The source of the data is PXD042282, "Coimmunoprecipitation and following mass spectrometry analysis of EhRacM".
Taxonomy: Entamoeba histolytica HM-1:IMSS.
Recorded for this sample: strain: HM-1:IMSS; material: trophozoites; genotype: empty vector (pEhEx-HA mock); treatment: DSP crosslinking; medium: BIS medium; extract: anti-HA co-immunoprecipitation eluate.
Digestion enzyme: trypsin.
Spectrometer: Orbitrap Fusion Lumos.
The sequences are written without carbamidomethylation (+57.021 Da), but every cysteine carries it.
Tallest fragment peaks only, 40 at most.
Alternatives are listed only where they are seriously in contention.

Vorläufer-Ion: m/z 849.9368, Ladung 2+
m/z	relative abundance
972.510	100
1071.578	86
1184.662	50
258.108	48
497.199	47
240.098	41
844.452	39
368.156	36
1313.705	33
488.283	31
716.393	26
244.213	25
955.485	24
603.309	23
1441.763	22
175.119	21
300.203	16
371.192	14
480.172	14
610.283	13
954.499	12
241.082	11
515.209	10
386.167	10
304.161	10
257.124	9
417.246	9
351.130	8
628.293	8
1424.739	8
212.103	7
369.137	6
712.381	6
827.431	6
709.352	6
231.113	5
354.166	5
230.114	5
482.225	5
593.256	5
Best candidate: EQQELVQQLDALER, almost certain
Chemical formula: C71H119N21O27 | Explained intensity: 89% | Bond coverage: 12 of 13 | Organism: Entamoeba histolytica | Neutral mass: 1697.859 Da
Peak identities:
175.12  y1
230.11  a2
240.10  b2-H2O
241.08  b2-NH3
257.12  int(QQ)
258.11  b2
304.16  y2
368.16  b3-H2O
369.14  b3-NH3
371.19  int(QEL)
386.17  b3
417.25  y3
488.28  y4
497.20  b4-H2O
515.21  b4
603.31  y5
610.28  b5-H2O
628.29  b5
709.35  b6-H2O
712.38  y12-H2O²⁺
716.39  y6
827.43  y7-NH3
844.45  y7
954.50  y8-H2O
955.49  y8-NH3
972.51  y8
1071.58  y9
1184.66  y10
1313.71  y11
1424.74  y12-NH3
1441.76  y12